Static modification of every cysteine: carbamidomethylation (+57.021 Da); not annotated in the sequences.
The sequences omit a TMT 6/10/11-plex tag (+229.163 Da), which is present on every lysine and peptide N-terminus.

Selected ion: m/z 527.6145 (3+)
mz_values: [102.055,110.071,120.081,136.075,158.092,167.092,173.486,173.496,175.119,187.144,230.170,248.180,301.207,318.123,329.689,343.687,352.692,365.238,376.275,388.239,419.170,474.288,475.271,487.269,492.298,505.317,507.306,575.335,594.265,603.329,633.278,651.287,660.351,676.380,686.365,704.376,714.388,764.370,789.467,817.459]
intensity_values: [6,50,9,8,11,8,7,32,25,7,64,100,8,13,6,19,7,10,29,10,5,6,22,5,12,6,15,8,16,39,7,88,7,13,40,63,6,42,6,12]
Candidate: ASSQTLLGGTTCR (confidence 0.99)
PTMs: only the fixed ones
Elemental formula: C61[13C]4H114N19[15N]O23S
Theoretical neutral mass: 1579.8191 Da
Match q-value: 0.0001
Precursor neutral mass: 1579.822 Da
Stretches of unproven order: G9-C12
Peak identities:
y1-17: 158.092
y1: 175.119
cleaved tag: 230.170
b1: 301.207
y2-17: 318.123
b2: 388.239
y3-17: 419.170
b3: 475.271
a4: 575.335
y5: 594.265
b4: 603.329
y6-18: 633.278
y6: 651.287
a5: 676.380
b5-18: 686.365
b5: 704.376
y7: 764.370
a6: 789.467
b6: 817.459

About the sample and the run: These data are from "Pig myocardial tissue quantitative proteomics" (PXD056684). Biological source: Sus scrofa domesticus. The sample: strain: Large White; material: myocardial tissue. Peptides were produced with trypsin as the protease. Instrument and fragmentation method: Orbitrap Fusion, HCD.